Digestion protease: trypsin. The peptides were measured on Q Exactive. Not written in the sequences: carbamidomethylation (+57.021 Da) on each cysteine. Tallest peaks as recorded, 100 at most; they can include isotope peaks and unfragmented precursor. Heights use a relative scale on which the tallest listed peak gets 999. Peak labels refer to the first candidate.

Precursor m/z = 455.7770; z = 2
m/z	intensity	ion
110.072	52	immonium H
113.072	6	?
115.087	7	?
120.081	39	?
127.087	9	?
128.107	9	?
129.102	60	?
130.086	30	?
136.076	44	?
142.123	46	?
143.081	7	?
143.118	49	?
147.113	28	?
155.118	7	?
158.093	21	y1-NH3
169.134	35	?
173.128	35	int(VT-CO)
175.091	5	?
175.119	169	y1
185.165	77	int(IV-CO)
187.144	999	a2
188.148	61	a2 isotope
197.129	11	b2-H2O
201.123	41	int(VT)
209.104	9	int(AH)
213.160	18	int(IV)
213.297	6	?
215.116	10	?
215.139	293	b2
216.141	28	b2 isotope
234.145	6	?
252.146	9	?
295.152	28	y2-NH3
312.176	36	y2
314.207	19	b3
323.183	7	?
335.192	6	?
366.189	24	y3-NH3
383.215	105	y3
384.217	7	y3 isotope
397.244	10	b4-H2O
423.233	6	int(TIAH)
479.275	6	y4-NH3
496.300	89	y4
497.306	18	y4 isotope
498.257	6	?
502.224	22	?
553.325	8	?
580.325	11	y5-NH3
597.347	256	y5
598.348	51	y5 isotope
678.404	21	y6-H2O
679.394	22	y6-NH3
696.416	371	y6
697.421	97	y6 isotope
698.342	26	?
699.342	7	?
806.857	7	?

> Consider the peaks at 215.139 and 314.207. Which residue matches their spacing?
A difference of 99.068 is observed; it matches valine (V), residue mass 99.068.

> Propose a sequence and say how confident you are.
TIVTIAHR
Confidence in the match: 95%
Runners-up: nothing close

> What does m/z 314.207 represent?
mz=314.207; ion=b3; description=the first 3 residues (TIV), charge 1+